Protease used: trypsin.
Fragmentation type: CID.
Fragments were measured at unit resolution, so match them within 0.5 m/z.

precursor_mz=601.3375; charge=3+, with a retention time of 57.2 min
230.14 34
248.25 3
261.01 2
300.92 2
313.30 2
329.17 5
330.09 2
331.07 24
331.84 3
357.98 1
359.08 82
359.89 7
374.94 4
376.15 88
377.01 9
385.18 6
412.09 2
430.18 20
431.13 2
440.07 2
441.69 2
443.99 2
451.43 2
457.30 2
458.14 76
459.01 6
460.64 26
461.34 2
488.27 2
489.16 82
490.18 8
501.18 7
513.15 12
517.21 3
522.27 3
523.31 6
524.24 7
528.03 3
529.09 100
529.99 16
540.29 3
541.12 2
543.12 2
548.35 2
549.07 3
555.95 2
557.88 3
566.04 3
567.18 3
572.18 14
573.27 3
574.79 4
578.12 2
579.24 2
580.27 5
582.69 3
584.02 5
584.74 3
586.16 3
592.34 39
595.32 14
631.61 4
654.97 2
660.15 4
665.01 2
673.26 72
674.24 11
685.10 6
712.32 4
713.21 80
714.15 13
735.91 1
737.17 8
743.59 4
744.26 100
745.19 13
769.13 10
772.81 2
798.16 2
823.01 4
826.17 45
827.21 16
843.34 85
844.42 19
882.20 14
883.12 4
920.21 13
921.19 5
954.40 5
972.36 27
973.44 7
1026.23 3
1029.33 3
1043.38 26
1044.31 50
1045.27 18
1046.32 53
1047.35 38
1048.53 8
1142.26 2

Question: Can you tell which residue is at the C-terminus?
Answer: Lysine (K).

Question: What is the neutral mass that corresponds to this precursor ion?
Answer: Take the m/z, subtract 1.00728, multiply what remains by 3, and you get 1800.991 Da.

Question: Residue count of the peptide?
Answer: Residue count: 11.

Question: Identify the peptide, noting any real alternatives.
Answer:
  (+229.16)-VPDNNLPYFHK(+229.16) (very strong)

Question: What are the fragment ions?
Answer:
  376.15 y(1)
  460.64 y(5)²⁺
  331.07 y(3)²⁺
  595.32 p-H2O³⁺
  572.18 b(8)²⁺
  513.15 y(2) or a(3)
  377.01 y(1) isotope
  737.17 y(10)²⁺
  385.18 b(5)²⁺
  523.31 b(3)-H2O
  329.17 b(1)